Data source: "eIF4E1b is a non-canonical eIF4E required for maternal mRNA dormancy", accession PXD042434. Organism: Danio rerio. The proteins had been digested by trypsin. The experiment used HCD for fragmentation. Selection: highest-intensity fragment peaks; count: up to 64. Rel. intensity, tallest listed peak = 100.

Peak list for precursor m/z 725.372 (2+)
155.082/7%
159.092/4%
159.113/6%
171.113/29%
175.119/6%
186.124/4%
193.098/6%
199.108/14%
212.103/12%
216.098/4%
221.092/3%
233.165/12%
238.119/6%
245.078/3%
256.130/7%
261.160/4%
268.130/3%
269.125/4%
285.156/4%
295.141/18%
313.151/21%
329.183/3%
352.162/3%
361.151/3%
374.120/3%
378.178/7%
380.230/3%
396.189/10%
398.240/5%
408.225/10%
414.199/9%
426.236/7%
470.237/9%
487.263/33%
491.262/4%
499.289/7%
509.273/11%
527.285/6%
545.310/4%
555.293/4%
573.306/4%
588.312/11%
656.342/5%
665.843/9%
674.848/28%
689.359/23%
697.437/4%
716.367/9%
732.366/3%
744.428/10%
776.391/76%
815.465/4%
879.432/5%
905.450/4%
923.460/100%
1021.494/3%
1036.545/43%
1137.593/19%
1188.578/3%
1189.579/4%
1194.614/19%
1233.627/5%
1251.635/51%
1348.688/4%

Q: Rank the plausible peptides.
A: TPGGTLFSTTPGGTR
Certainty: near certain

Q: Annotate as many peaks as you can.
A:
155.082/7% [internal PG]
159.092/4% [n/a]
159.113/6% [n/a]
171.113/29% [a2]
175.119/6% [y1]
186.124/4% [n/a]
193.098/6% [n/a]
199.108/14% [b2]
212.103/12% [internal PGG]
216.098/4% [internal GGT]
221.092/3% [n/a]
233.165/12% [internal LF-CO]
238.119/6% [b3-H2O]
245.078/3% [n/a]
256.130/7% [b3]
261.160/4% [internal LF]
268.130/3% [n/a]
269.125/4% [n/a]
285.156/4% [a4]
295.141/18% [b4-H2O]
313.151/21% [b4]
329.183/3% [internal GGTL]
352.162/3% [n/a]
361.151/3% [n/a]
374.120/3% [n/a]
378.178/7% [n/a]
380.230/3% [n/a]
396.189/10% [b5-H2O]
398.240/5% [n/a]
408.225/10% [n/a]
414.199/9% [b5]
426.236/7% [internal PGGTL]
470.237/9% [y5-NH3]
487.263/33% [y5]
491.262/4% [n/a]
499.289/7% [a6]
509.273/11% [b6-H2O]
527.285/6% [b6]
545.310/4% [n/a]
555.293/4% [n/a]
573.306/4% [internal PGGTLF]
588.312/11% [y6]
656.342/5% [b7-H2O]
665.843/9% [y14-H2O++]
674.848/28% [y14++]
689.359/23% [y7]
697.437/4% [n/a]
716.367/9% [p-H2O++]
732.366/3% [n/a]
744.428/10% [n/a]
776.391/76% [y8]
815.465/4% [n/a]
879.432/5% [n/a]
905.450/4% [y9-H2O]
923.460/100% [y9]
1021.494/3% [n/a]
1036.545/43% [y10]
1137.593/19% [y11]
1188.578/3% [n/a]
1189.579/4% [n/a]
1194.614/19% [y12]
1233.627/5% [y13-H2O]
1251.635/51% [y13]
1348.688/4% [y14]

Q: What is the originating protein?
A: Eukaryotic translation initiation factor 4E-binding protein 3-like (eif4ebp3l, Q98TT6), residues 33 to 47 (not unique: other genes encoding it, 2).

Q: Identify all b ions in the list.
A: b2, b3, b4, b5 and b6.

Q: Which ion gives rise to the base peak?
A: m/z 923.460 is assigned as y9, that is, the last 9 residues (FSTTPGGTR), charge 1+.